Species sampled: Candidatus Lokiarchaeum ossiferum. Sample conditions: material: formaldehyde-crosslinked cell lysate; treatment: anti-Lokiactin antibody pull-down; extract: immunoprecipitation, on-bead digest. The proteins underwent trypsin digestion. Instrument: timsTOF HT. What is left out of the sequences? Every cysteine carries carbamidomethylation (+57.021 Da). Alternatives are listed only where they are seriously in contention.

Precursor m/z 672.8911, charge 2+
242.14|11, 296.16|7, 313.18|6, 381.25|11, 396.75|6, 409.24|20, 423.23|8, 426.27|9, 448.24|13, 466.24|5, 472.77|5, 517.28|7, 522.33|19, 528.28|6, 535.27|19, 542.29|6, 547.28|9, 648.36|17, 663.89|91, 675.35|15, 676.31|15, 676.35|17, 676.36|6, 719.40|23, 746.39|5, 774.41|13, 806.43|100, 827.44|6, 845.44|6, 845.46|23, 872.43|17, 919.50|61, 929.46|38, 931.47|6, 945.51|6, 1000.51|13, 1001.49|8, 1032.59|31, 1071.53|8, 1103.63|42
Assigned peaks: 448.24 [y4], 535.27 [y5], 648.36 [y6], 719.40 [y7], 806.43 [y8], 919.50 [y9], 1032.59 [y10], 1103.63 [y11], 313.18 [b3], 426.27 [b4], 296.16 [b3-17], 409.24 [b4-17], 522.33 [b5-17], 663.89 [p-18^2+]
ID: QLALLSAISATEK
Assignment confidence: very high, 99%
Modifications: none | Formula: C59H105N15O20 | Monoisotopic mass: 1343.7660 Da | Mass error: +1.2 ppm | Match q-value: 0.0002 | Protein match: Large ribosomal subunit protein uL4 (rpl4, A0ABY6HSE1) | Residues: 120-132 | Measured neutral mass: 1343.768 Da | Order not shown by the fragments: Q1-L2, A10-K13